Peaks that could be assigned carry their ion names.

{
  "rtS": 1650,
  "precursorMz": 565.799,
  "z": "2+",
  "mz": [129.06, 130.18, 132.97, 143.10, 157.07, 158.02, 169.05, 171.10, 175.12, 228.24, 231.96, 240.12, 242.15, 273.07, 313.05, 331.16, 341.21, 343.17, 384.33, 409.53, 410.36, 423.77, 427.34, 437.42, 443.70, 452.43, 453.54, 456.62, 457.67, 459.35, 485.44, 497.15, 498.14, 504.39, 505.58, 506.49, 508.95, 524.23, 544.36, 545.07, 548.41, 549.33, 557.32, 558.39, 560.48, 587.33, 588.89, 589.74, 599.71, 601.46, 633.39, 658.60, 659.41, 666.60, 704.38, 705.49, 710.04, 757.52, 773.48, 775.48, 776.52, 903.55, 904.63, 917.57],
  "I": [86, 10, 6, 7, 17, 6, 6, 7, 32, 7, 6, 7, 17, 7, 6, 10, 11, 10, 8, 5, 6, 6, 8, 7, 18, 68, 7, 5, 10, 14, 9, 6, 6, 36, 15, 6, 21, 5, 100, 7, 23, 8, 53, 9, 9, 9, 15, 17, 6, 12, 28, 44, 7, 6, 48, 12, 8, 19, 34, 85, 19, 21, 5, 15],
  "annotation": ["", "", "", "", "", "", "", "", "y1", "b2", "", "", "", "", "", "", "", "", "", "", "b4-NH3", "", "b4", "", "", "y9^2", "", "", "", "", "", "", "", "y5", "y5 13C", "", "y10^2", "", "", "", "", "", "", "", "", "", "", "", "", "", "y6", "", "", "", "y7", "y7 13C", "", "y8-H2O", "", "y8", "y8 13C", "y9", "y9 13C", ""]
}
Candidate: (carb)-ALKAAEGQSGR (moderate)
Neutral mass: 1129.583 Da

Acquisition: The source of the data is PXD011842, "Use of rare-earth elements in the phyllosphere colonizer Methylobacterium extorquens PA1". The sample material stems from Methylorubrum extorquens PA1. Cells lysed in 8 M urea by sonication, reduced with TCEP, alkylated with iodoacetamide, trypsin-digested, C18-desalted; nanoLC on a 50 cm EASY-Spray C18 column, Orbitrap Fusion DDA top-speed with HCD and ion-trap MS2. Protease: trypsin. Instrument: Orbitrap Fusion (fragmentation by HCD). Fragments were measured at unit resolution, so match them within 0.5 m/z.